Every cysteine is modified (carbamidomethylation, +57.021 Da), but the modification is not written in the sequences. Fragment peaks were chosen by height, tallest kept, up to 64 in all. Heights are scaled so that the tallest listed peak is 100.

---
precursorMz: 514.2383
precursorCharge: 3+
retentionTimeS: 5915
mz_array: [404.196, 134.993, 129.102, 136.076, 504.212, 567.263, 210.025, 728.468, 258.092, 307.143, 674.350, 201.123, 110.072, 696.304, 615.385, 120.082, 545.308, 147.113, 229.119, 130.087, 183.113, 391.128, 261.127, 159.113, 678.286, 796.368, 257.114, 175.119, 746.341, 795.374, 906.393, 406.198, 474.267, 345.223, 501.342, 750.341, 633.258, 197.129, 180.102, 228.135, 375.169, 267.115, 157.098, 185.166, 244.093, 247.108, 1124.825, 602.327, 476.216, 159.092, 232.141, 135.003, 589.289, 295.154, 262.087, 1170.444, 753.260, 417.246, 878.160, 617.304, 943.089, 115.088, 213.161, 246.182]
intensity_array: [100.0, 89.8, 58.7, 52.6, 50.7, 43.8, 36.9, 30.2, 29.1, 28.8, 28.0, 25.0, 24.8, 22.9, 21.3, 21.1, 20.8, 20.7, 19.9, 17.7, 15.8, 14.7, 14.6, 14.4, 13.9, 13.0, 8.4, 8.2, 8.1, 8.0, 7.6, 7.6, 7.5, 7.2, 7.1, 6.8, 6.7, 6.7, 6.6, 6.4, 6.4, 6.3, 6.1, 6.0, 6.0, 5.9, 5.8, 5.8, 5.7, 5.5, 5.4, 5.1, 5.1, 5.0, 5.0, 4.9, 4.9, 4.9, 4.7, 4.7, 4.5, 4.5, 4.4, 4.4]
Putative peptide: IM(+15.99)NEIEVEYPCK (0.99)
PTMs: oxidation on M2
Elemental formula: C66H105N15O23S2
Monoisotopic mass: 1539.6949 Da
Mass error: -1.2 ppm
Backbone bonds with an ion: 10 of 11
Residues the ladder does not order: I1-M2
Peak identities: y1 +K = 147.113, y2 +C = 307.143, y3 +P = 404.196, y4 +Y = 567.263, y5 +E = 696.304, y6 +V = 795.374, b2 +IM(+15.99) = 261.127, b3 +N = 375.169, b4 +E = 504.212, b5 +I = 617.304, b6 +E = 746.341, y1-H2O = 129.102, y1-NH3 = 130.087, y5-H2O = 678.286, y7-H2O = 906.393, b2-CH4SO = 197.129, a4 = 476.216, int M(+15.99)NE = 391.128, Y immonium = 136.076

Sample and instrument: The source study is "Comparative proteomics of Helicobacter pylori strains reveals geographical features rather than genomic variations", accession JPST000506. Sample details: organism: Helicobacter pylori. The digesting enzyme was trypsin.